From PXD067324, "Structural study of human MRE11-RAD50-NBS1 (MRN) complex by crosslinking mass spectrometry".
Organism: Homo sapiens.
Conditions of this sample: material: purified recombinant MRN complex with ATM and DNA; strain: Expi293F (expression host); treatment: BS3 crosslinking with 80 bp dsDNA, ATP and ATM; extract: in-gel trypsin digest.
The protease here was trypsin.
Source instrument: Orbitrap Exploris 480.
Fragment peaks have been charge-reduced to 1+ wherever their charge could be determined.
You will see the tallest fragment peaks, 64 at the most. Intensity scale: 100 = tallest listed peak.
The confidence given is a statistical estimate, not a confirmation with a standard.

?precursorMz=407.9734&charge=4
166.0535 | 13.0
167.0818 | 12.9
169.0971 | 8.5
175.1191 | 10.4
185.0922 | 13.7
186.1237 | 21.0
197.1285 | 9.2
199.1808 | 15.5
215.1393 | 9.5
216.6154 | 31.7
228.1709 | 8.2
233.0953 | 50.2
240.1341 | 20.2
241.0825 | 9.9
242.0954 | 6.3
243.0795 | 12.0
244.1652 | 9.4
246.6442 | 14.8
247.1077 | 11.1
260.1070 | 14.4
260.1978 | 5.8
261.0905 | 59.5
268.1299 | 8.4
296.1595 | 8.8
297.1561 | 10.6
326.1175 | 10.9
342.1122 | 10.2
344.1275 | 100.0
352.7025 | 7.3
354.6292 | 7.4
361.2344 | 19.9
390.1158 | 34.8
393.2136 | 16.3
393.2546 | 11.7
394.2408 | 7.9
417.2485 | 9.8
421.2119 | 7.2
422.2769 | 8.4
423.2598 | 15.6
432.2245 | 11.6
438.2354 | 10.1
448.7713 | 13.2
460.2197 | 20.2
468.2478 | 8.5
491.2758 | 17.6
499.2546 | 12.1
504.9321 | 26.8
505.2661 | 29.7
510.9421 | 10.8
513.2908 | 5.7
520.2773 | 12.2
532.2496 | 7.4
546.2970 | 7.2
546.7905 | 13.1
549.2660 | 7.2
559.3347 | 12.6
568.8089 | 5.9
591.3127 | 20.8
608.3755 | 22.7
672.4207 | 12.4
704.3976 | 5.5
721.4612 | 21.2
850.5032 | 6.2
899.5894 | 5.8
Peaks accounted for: 228.17: b2; 260.20: y2; 361.23: y5++; 423.26: y3; 491.28: y7++; 520.28: b4; 546.30: y8-H2O++; 546.79: y8-NH3++; 608.38: y4; 721.46: y5; 850.50: y6
Best candidate: VKEYQMELK[Carbamidomethyl]YLK [strong]
Modified residues: carbamidomethylation on K9 | Mass error: +0.1 ppm | Bond coverage: 8 of 11 | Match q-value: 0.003 | From protein: DNA repair protein RAD50 (RAD50, Q92878) | Protein positions: 203-214 | Protein's organism: Homo sapiens | Observed mass: 1627.864 Da | Order not fixed by the main ion series: V1-K2, E3-Y4, L11-K12